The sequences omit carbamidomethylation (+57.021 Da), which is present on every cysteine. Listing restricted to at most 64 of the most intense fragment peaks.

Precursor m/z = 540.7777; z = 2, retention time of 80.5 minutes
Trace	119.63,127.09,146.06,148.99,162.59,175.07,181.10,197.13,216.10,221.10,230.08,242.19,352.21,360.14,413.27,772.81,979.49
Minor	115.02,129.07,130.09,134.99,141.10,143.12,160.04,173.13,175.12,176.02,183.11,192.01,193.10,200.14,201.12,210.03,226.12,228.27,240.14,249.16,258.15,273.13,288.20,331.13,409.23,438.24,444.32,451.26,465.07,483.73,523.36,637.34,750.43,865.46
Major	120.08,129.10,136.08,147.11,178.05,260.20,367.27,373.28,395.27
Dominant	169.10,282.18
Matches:
#1 TNDLWYLR	90%
Elemental formula: C50H73N13O14
Precursor error: +0.8 ppm
Backbone bonds with an ion: 7 of 7
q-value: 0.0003
Order not shown by the fragments: none
Marked peaks:
175.12: y1
288.20: y2
451.26: y3
637.34: y4
750.43: y5
865.46: y6
979.49: y7
216.10: b2
331.13: b3
136.08: Y immonium

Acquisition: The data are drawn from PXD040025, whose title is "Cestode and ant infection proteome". The biological material was derived from Temnothorax nylanderi. Enzymatic digestion was performed using trypsin. Tandem mass spectra were obtained on Q Exactive HF by means of HCD fragmentation.